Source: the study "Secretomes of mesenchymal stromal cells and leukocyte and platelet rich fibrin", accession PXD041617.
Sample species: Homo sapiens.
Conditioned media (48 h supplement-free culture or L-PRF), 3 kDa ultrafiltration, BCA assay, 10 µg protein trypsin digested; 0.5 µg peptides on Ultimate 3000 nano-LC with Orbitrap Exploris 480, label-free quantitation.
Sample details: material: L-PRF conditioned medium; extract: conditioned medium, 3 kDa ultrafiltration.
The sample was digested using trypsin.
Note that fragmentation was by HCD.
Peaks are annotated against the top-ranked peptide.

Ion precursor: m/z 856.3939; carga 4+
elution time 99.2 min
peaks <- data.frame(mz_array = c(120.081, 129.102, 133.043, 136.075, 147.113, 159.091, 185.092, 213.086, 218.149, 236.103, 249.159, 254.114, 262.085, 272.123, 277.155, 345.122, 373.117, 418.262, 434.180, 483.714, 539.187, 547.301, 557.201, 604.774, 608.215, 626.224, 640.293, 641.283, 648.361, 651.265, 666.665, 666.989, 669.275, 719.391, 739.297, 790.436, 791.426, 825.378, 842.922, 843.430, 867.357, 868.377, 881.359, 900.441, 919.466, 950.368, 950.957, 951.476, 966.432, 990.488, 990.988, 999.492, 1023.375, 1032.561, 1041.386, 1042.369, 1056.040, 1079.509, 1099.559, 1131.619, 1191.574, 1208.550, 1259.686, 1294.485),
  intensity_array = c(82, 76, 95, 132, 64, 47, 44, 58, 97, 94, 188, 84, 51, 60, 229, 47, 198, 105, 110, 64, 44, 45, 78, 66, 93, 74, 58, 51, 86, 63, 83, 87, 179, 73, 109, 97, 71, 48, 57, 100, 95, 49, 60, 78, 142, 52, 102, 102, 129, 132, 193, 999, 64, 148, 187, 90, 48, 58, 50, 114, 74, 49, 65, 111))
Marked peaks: y1 at 147.113, y2 at 218.149, y4 at 418.262, y5 at 547.301, y6 at 648.361, y7 at 719.391, y8 at 790.436, y9 at 919.466, y10 at 1032.561, y11 at 1131.619, y12 at 1259.686, y16^2 at 842.922, y17^2 at 900.441, y18^2 at 950.957, y19^2 at 999.492, y19^3 at 666.665, y20^2 at 1056.040, y21^2 at 1099.559, y23^2 at 1191.574, b2 at 277.155, b5 at 669.275, b7 at 881.359, b8 at 1041.386, y1-H2O at 129.102, y19-H2O^2 at 990.488, y19-NH3^2 at 990.988, b5-H2O at 651.265, b8-H2O at 1023.375, b11-H2O at 1294.485, a2 at 249.159, a5 at 641.283, int. PS at 185.092, int. PD at 213.086, int. PSS-H2O at 254.114, int. TC[Carbamidomethyl] at 262.085, int. PSS at 272.123, int. C[Carbamidomethyl]PS at 345.122, int. C[Carbamidomethyl]PD at 373.117, int. PDC[Carbamidomethyl]PS at 557.201, imm. C(cam) at 133.043, imm. Y at 136.075, y16^2 isotope at 843.430
Top hit: IYMTC[Carbamidomethyl]PDC[Carbamidomethyl]PSSIPTDSSNHQVLEAATESLAK (99%)
Modified residues: carbamidomethylation on C5 and carbamidomethylation on C8
Molecular formula: C143H228N38O53S3
Calculated mass: 3421.5476 Da
Mass error: -0.3 ppm
Share of listed intensity explained: 75%
Organism: Homo sapiens
Measured neutral mass: 3421.546 Da